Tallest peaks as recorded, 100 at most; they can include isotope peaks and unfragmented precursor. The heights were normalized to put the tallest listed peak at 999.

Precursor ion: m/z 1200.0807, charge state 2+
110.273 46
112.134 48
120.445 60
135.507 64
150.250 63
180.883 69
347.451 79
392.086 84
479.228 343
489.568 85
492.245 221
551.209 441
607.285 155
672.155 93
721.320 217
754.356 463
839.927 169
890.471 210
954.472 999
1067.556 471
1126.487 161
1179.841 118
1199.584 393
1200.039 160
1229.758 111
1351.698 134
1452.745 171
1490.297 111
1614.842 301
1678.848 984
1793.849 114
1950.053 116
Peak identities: 479.228 [y4+] | 607.285 [y5+] | 754.356 [y6+] | 954.472 [y8+] | 1067.556 [y9+] | 1351.698 [y12+] | 1452.745 [y13+] | 1678.848 [y15+] | 839.927 [y15++] | 492.245 [b5+] | 721.320 [b7+] | 890.471 [y8-CH4SO+] | 1614.842 [y15-CH4SO+]
Best hit: AVTGYNDPETGNIISLFQAM[Oxidation]NK
Confidence: good
Close rivals: none
Modified residues: oxidation on M20
Elemental formula: C104H163N27O36S
Bonds covered: 9 of 21
From protein: Desmoplakin (Dsp, E9Q557)
Residues: 2347-2368
Order not shown by the fragments: A1-Y5, N6-D7, P8-E9, G11-I13, S15-L16, A19-K22

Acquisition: Sampled organism(s): Mus musculus. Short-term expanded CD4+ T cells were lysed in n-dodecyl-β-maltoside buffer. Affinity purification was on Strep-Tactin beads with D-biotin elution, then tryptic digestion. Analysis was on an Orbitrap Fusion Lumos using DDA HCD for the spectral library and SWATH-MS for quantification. Recorded for this sample: material: CD4+ effector T cells; extract: Strep-Tactin affinity purification of PD-1 complexes. Protein cleavage by trypsin. Spectra from Orbitrap Fusion Lumos. Fragments with a clear isotope pattern were recalculated as singly charged ions.